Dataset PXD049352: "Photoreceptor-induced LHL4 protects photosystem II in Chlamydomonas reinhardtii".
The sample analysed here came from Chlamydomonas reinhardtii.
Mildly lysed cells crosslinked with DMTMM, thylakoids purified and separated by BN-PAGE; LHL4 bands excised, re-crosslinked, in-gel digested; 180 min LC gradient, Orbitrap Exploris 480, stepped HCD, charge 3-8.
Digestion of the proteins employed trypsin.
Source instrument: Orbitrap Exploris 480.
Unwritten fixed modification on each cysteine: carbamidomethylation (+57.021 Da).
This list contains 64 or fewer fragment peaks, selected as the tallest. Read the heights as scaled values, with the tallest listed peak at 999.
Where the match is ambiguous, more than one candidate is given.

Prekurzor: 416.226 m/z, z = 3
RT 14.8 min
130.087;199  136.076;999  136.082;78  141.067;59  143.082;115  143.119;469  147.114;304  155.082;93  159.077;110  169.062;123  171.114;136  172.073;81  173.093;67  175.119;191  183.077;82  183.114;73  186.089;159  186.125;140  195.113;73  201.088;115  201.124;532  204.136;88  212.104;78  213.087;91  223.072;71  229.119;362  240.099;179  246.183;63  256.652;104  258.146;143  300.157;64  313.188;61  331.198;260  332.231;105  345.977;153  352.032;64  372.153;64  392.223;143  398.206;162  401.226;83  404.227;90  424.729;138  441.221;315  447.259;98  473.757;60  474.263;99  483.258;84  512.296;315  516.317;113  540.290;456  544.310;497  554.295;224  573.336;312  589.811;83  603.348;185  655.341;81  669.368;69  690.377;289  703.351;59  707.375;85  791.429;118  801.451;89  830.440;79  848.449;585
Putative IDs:
1) VEAVGTSSGKPSK [0.99]
Annotation:
y1-17: 130.09
y1: 147.11
a2: 201.12
b2: 229.12
internal VGT: 258.15
b3: 300.16
y3-18: 313.19
y3: 331.20
y9(2+): 424.73
y10(2+): 474.26
y5: 516.32
y6: 603.35
y7: 690.38
y8: 791.43
y9-18: 830.44
y9: 848.45